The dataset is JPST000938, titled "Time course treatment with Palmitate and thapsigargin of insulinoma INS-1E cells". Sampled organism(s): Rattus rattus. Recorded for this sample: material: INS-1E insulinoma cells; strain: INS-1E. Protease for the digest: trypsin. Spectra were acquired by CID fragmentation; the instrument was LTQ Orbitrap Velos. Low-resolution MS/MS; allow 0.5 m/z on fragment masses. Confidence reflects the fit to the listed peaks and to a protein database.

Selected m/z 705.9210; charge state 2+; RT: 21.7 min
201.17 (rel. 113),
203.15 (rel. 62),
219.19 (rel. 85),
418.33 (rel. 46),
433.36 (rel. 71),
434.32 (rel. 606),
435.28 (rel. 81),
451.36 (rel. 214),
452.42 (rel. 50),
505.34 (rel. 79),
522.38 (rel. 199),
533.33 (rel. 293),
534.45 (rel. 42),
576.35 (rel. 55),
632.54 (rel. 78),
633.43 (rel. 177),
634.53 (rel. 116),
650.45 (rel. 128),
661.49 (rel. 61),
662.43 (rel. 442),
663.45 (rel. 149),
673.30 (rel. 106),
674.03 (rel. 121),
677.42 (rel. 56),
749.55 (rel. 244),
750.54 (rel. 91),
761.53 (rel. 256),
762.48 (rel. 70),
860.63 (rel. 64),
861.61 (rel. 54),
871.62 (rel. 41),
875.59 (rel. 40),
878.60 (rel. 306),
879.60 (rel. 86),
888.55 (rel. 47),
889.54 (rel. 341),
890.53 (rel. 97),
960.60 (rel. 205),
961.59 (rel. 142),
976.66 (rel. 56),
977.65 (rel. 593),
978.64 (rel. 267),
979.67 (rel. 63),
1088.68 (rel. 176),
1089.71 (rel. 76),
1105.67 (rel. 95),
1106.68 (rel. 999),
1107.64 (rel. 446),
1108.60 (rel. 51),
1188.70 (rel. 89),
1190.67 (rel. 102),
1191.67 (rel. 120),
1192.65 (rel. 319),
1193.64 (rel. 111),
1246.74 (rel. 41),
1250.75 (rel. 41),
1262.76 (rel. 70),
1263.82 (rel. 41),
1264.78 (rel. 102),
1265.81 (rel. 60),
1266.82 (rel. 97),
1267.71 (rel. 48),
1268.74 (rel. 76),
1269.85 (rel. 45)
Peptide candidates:
1. [iTRAQ8plex]-EVEVQAK[iTRAQ8plex] (99%)
Molecular formula: C48[13C]14H107N15[15N]2O19
Monoisotopic mass: 1409.8340 Da
Precursor error: -4.6 ppm
Intensity explained: 55%
Source protein: pre-rRNA 2'-O-ribose RNA methyltransferase FTSJ3 (Ftsj3, Q5RJT2)
Observed mass: 1409.827 Da
Residues the ladder does not order: none
Fragment matches: 451.36 is y1; 522.38 is y2; 650.45 is y3; 749.55 is y4; 878.60 is y5; 977.65 is y6; 434.32 is b1; 533.33 is b2; 662.43 is b3; 761.53 is b4; 889.54 is b5; 960.60 is b6; 433.36 is y1-H2O; 632.54 is y3-H2O; 633.43 is y3-NH3; 860.63 is y5-H2O; 871.62 is b5-H2O; 435.28 is b1+i; 452.42 is y1+i; 534.45 is b2+i; 663.45 is b3+i; 750.54 is y4+i; 762.48 is b4+i; 879.60 is y5+i; 890.53 is b5+i; 961.59 is b6+i; 978.64 is y6+i